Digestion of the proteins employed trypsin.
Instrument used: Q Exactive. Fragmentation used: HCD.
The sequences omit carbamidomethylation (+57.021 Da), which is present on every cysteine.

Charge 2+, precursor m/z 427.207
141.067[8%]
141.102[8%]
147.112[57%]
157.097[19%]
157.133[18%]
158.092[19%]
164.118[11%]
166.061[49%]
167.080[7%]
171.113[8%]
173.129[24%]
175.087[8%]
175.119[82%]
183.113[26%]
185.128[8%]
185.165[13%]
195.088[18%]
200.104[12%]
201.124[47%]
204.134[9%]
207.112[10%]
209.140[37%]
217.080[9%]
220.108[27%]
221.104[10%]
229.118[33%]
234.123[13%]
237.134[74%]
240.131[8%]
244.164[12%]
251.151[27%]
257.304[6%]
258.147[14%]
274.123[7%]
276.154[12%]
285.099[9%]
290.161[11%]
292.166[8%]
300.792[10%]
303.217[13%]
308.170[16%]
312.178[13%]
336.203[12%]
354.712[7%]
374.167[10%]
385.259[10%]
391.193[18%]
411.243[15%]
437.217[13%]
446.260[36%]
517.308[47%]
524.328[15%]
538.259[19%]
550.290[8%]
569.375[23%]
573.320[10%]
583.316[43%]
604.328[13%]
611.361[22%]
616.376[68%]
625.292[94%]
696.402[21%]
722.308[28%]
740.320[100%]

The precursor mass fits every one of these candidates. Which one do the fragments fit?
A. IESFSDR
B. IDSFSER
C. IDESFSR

B = IDSFSER. Matched b and y ion counts: 2 for A, 6 for B and 4 for C.

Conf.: 98%
Peaks accounted for: [(175.119, "y1+"), (391.193, "y3+"), (538.259, "y4+"), (625.292, "y5+"), (740.320, "y6+"), (229.118, "b2+"), (158.092, "y1-NH3+"), (374.167, "y3-NH3+"), (722.308, "y6-H2O+"), (201.124, "a2+")]